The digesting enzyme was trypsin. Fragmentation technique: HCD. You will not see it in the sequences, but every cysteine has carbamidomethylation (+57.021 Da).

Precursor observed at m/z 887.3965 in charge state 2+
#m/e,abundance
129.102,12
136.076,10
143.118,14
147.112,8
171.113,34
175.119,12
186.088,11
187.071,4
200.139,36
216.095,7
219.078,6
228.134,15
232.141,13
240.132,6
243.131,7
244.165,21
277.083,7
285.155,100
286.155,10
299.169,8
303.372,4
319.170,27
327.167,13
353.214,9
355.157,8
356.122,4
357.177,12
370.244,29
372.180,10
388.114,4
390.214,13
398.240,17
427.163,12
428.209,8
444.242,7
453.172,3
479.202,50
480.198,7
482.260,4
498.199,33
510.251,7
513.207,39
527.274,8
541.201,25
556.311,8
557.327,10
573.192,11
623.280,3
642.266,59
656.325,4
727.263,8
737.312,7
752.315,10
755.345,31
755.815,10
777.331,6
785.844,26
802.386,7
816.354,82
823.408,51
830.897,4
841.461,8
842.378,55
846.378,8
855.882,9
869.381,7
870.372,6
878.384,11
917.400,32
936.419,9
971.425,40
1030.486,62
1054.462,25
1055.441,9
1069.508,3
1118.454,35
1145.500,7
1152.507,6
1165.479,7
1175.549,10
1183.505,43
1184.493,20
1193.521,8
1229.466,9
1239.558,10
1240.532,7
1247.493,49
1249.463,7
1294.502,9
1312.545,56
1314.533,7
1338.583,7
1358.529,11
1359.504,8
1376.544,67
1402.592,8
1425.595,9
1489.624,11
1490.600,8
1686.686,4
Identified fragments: y1 +R at 175.119 | y2 +G at 232.141 | y3 +S at 319.170 | y4 +C at 479.202 | y5 +Y at 642.266 | y6 +L at 755.345 | y7 +S at 842.378 | y8 +E at 971.425 | y9 +M[+15.9949] at 1118.454 | y10 +E at 1247.493 | y11 +E at 1376.544 | y12 +I at 1489.624 | b2 +VA at 171.113 | b3 +N at 285.155 | b4 +I at 398.240 | b5 +E at 527.274 | b6 +E at 656.325 | y9-CH4SO at 1054.462 | y10-CH4SO at 1183.505 | y11-CH4SO at 1312.545 | y11-H2O at 1358.529 | y11-NH3 at 1359.504 | b5-NH3 at 510.251 | a2 at 143.118 | a4 at 370.244 | prec-H2O++ at 878.384 | int(ANI) at 299.169 | int(NIE) at 357.177 | immonium Y at 136.076
Proposed peptides:
#1 VANIEEM[+15.9949]ESLYCSGR - firm
Modified residues: oxidation on M7
Formula: C72H116N20O28S2
Monoisotopic mass: 1772.7709 Da
Bonds covered: 13 of 14
Residues the ladder does not order: V1-A2